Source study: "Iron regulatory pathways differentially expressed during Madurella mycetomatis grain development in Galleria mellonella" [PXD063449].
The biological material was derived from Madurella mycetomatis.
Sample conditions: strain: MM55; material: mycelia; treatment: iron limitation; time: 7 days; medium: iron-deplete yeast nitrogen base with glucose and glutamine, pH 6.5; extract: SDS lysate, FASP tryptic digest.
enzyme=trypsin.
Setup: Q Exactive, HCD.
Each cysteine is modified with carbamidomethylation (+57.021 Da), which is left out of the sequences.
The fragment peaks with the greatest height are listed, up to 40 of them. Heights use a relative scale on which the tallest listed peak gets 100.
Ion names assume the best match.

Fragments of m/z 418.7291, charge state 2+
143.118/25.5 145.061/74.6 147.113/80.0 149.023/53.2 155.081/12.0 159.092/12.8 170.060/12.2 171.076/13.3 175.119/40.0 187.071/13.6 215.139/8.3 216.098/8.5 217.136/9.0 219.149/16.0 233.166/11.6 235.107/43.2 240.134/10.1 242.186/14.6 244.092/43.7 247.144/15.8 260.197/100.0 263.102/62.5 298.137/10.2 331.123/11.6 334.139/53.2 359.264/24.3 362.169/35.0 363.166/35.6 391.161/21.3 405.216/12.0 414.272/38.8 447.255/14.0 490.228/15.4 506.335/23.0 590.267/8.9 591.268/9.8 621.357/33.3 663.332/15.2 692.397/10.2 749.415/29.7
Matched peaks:
ion	m/z
y1 +K	147.113
y2 +L	260.197
y3 +V	359.264
y4 +F	506.335
y5 +D	621.357
y6 +A	692.397
y7 +G	749.415
b2 +SG	145.061
b3 +A	216.098
b4 +D	331.123
y2-H2O	242.186
internal-GAD	244.092
internal-ADF	334.139
internal-DFV	362.169
internal-GADF	391.161
Candidate sequences: {"SGADFVLK": "99%"}
Modifications: none; Error: -0.4 ppm; Backbone bonds with an ion: 7 of 7; From protein: Uncharacterized protein (MMYC01_201977, A0A175WHE8); Position in protein: 125-132; Neutral mass: 835.444 Da; Order taken from the database: none